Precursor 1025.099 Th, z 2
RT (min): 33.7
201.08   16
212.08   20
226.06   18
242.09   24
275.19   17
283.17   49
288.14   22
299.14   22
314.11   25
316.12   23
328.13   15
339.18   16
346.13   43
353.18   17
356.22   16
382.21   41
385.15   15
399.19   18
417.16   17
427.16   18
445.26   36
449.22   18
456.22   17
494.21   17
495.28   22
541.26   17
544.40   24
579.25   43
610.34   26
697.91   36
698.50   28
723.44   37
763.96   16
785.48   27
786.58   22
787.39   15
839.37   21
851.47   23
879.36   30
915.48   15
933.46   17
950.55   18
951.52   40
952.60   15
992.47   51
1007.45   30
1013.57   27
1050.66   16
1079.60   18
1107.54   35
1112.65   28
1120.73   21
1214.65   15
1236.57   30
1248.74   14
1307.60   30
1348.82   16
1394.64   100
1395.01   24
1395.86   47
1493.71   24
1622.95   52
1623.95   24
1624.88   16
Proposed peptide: GQIGAPMPGKVIDIKVVAGAK, near certain
Modified residues: none
Chemical formula: C92H161N25O25S
Calculated monoisotopic mass: 2048.1816 Da
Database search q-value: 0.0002
Species: Homo sapiens
Identified fragments:
- y3, 275.19
- y4, 346.13
- y5, 445.26
- y6, 544.40
- y8, 785.48
- y10, 1013.57
- y11, 1112.65
- y14, 1394.64
- y14^2+, 697.91
- y15^2+, 763.96
- y16, 1622.95
- b3, 299.14
- b4, 356.22
- b5, 427.16
- y2-NH3, 201.08
- b4-NH3, 339.18
- a5, 399.19
- a4 or y4-H2O, 328.13
- y16 M+1, 1623.95

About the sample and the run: Source species: Homo sapiens. The sample: strain: HEK293A; material: cells; genotype: co-transfected NTD-RRP1B and CTD-PP1g split TurboID; treatment: biotin labeling; time: 4 h biotin labeling; extract: streptavidin affinity purification, on-bead digestion. The proteins underwent trypsin digestion. Spectra were acquired by HCD fragmentation; the instrument was LTQ Orbitrap. Fragments were measured at unit resolution, so match them within 0.5 m/z.